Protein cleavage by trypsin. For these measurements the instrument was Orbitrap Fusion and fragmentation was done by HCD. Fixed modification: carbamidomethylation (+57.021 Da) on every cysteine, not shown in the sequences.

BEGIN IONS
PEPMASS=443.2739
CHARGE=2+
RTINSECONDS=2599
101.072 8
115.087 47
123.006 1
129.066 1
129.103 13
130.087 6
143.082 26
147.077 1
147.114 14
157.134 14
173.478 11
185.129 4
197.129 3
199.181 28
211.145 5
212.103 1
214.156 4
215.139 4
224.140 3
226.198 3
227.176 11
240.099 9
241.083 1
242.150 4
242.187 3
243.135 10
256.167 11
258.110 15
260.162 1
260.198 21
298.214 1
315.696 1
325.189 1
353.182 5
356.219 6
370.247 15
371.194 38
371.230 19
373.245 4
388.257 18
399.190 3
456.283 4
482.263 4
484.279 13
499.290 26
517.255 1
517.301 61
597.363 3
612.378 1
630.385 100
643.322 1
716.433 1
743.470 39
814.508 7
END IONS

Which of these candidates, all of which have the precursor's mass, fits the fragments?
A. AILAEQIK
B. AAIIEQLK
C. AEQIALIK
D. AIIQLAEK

B = AAIIEQLK. Per candidate, the matched b and y ions number 7 for A, 10 for B, 3 for C and 4 for D.

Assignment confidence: very high
Annotation: 101.072 immonium Q, 115.087 a2, 129.103 y1-H2O, 130.087 y1-NH3, 143.082 b2, 147.114 y1, 157.134 AI-CO internal, 185.129 AI internal, 199.181 II-CO internal, 214.156 QL-CO internal, 215.139 IE-CO internal, 227.176 II internal, 240.099 EQ-H2O internal, 242.150 QL internal, 242.187 y2-H2O, 243.135 IE internal, 256.167 b3, 258.110 EQ internal, 260.198 y2, 298.214 AII internal, 315.696 y5++, 353.182 IEQ-H2O internal, 356.219 IIE internal, 370.247 y3-H2O, 371.194 IEQ internal, 371.230 y3-NH3, 388.257 y3, 484.279 IIEQ internal, 499.290 y4-H2O, 517.301 y4, 612.378 y5-H2O, 630.385 y5, 743.470 y6, 814.508 y7